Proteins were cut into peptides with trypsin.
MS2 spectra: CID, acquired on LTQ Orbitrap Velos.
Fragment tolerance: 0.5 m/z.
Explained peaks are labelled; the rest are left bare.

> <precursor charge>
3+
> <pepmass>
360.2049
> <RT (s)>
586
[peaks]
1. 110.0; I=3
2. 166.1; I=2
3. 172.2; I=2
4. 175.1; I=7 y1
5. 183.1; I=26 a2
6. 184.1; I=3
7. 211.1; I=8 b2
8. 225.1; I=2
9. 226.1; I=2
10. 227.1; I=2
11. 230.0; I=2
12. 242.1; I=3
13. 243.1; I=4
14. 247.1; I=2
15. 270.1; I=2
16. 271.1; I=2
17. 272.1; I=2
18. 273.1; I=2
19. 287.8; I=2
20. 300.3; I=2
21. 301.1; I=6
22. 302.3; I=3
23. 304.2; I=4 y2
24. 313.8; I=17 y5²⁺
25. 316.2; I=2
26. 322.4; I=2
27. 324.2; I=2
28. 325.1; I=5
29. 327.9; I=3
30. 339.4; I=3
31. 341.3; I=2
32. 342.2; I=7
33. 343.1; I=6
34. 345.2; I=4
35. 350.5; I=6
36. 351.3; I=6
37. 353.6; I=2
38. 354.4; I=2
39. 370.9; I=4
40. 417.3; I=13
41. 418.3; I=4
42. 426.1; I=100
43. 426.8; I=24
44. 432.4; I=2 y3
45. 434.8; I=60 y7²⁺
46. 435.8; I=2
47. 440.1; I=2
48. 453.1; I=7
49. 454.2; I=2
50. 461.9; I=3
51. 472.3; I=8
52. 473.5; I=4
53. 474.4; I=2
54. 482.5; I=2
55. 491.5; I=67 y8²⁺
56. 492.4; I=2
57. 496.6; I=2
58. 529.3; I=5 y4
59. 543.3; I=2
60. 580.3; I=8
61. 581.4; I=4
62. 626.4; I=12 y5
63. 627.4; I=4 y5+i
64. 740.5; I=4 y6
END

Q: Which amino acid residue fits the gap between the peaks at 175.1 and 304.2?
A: The difference is 129.1, which corresponds to glutamate (E), residue mass 129.0.

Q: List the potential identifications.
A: PIQNPPKER - 0.99

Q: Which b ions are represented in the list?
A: b2.

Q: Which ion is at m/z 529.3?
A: For m/z 529.3, the assignment is y4: the last 4 residues (PKER), charge 1+.

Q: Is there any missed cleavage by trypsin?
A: Yes, 1: after K7.